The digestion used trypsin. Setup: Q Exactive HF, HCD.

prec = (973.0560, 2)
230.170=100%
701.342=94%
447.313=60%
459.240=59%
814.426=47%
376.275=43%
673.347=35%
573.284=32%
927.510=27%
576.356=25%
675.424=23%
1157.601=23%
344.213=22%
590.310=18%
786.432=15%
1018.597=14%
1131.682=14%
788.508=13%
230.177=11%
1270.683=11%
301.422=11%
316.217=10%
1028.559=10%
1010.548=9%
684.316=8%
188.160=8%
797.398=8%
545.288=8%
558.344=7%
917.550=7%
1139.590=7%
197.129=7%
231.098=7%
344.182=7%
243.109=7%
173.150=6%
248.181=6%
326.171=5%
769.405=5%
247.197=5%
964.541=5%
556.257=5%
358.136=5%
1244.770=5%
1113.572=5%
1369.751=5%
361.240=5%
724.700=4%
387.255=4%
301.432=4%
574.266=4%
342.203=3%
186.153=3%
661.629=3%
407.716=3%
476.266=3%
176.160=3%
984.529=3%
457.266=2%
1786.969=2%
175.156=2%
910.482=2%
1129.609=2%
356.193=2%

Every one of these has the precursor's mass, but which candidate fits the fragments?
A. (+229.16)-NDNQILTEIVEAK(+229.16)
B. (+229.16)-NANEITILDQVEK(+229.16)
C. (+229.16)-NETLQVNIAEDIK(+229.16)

A.

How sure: secure
Assigned peaks:
230.170,intact tag
231.098,internal TE
243.109,internal NQ
316.217,a(1)
326.171,internal LTE-H2O
342.203,internal EIV
344.182,internal LTE
344.213,b(1)
356.193,internal NQI
358.136,internal DNQ
376.275,y(1)
447.313,y(2)
457.266,internal ILTE
459.240,b(2)
545.288,a(3)
556.257,b(3)-NH3
558.344,y(3)-H2O
573.284,b(3)
576.356,y(3)
673.347,a(4)
675.424,y(4)
684.316,b(4)-NH3
701.342,b(4)
786.432,a(5)
788.508,y(5)
797.398,b(5)-NH3
814.426,b(5)
910.482,b(6)-NH3
917.550,y(6)
927.510,b(6)
964.541,p-NH3++
1010.548,b(7)-H2O
1018.597,y(7)
1028.559,b(7)
1129.609,a(8)
1131.682,y(8)
1139.590,b(8)-H2O
1157.601,b(8)
1244.770,y(9)
1270.683,b(9)
1369.751,b(10)